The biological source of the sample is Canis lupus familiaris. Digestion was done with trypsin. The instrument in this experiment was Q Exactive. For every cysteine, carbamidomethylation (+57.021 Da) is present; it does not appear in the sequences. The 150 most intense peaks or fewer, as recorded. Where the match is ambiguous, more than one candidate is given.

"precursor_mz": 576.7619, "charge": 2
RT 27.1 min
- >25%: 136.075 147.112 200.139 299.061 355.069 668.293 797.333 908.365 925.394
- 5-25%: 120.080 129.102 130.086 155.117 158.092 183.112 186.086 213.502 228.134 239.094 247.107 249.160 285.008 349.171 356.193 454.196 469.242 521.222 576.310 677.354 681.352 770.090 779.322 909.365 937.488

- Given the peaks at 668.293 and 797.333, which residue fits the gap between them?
  Observed difference: 129.040. Matching residue: glutamate (E). Residue mass: 129.043.

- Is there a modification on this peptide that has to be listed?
  No, none to report.

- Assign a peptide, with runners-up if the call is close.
  1. NLQEFGDSDK (0.99)

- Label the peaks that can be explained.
  120.080 -> Imm-F, 129.102 -> y1-H2O, 130.086 -> y1-NH3, 147.112 -> y1, 200.139 -> a2, 228.134 -> b2, 349.171 -> y3, 356.193 -> b3, 454.196 -> y8-H2O^2, 521.222 -> y5, 668.293 -> y6, 779.322 -> y7-H2O, 797.333 -> y7, 908.365 -> y8-NH3, 909.365 -> y8-NH3 iso1, 925.394 -> y8

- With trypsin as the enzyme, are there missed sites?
  Missed sites: 0.

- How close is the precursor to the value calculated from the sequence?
  The calculated m/z equals 576.7620; accordingly, the error equals -0.2 ppm.

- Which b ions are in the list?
  b2 and b3.

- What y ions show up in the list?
  y1, y3, y5, y6, y7 and y8.